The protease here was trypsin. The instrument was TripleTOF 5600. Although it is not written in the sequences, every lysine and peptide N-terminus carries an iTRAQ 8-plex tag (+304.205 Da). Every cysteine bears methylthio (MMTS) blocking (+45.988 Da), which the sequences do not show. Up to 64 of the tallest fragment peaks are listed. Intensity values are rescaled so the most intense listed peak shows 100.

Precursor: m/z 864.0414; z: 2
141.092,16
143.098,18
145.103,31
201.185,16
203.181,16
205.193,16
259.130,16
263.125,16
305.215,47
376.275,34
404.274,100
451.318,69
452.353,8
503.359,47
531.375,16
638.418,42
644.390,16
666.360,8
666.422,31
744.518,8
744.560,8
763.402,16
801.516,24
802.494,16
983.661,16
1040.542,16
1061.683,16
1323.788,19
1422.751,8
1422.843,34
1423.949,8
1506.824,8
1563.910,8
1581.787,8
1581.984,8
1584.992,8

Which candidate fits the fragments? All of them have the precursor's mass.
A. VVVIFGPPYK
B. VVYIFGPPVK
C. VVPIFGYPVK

Candidate B: VVYIFGPPVK. Totals of matched b and y ions: 4 for A, 7 for B and 4 for C.

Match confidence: 98%
Matched peaks: 305.22 -> cleaved tag | 404.27 -> b1 | 451.32 -> y1 | 503.36 -> b2 | 638.42 -> a3 | 666.42 -> b3 | 801.52 -> y5 | 1061.68 -> y7 | 1323.79 -> y9